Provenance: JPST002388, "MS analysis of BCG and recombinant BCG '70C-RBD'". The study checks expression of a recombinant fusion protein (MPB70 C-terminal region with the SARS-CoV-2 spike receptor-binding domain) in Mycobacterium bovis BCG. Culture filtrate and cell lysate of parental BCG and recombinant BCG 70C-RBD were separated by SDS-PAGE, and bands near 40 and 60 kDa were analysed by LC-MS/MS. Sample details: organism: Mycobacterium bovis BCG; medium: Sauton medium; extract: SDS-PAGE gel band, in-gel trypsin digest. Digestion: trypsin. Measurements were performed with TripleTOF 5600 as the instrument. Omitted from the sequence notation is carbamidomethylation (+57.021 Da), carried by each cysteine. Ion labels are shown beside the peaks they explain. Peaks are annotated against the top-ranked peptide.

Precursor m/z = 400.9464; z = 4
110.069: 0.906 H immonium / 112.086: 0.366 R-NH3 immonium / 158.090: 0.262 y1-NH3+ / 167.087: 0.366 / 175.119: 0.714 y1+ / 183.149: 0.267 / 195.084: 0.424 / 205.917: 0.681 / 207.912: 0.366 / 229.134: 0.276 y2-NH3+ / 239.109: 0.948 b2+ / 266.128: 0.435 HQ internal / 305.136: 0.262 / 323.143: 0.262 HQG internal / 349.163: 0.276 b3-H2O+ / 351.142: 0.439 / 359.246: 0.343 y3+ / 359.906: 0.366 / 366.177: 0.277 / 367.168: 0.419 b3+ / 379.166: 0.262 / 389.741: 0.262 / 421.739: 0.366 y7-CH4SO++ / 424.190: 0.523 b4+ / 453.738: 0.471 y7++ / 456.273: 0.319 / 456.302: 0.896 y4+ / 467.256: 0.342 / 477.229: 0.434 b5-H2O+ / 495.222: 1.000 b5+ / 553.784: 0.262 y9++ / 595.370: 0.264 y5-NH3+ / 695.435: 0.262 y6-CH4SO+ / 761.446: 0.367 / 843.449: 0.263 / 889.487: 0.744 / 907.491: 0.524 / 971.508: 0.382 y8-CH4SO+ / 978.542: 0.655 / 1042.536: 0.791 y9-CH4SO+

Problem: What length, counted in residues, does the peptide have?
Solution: It contains 14 residues.

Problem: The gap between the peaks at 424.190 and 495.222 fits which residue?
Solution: A gap of 71.032 fits alanine (A), residue mass 71.037.

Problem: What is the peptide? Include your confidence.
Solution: THQGAAEM[Oxidation]M[Oxidation]RPIAR, 99%

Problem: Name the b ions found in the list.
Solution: b2, b3, b4 and b5.

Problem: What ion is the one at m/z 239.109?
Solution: m/z 239.109 represents b2+, namely the first 2 residues (TH), charge 1+.

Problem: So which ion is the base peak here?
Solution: m/z 495.222 corresponds to b5+, i.e. the first 5 residues (THQGA), charge 1+.

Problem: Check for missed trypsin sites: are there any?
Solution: Zero missed sites.